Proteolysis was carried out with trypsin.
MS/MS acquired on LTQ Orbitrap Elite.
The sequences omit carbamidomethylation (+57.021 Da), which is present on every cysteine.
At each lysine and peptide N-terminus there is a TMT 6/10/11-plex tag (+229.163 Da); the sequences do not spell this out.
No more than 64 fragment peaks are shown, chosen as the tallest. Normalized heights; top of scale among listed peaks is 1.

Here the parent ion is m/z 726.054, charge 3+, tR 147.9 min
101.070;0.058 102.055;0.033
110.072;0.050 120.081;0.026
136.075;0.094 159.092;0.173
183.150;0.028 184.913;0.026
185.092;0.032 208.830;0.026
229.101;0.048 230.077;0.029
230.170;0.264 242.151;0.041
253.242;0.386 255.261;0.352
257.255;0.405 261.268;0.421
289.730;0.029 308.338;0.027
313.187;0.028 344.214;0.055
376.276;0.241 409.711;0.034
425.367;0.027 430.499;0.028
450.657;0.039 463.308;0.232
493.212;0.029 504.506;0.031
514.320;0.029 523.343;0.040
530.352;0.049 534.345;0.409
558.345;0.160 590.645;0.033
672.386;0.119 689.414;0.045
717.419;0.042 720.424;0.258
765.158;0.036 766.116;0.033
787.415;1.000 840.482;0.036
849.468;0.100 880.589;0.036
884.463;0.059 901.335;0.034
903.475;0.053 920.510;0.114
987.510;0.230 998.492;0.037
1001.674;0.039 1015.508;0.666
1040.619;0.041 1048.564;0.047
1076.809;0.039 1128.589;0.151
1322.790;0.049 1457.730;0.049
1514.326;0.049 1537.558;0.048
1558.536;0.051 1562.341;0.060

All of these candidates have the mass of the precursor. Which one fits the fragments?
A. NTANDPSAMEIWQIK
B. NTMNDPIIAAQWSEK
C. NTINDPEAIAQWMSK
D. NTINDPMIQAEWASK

Option D. The number of matched b and y ions is 2 for A, 5 for B, 7 for C and 14 for D.

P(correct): 0.99
Ion assignments: [(376.276, "y1"), (463.308, "y2"), (534.345, "y3"), (720.424, "y4"), (849.468, "y5"), (920.510, "y6"), (1048.564, "y7"), (344.214, "b1"), (558.345, "b3"), (672.386, "b4"), (787.415, "b5"), (884.463, "b6"), (1015.508, "b7"), (1128.589, "b8"), (903.475, "y6-17"), (530.352, "a3"), (987.510, "a7"), (229.101, "int. PM"), (230.077, "int. ND"), (242.151, "int. IQ"), (313.187, "int. IQA"), (101.070, "imm Q"), (102.055, "imm E"), (159.092, "imm W"), (230.170, "cleaved tag")]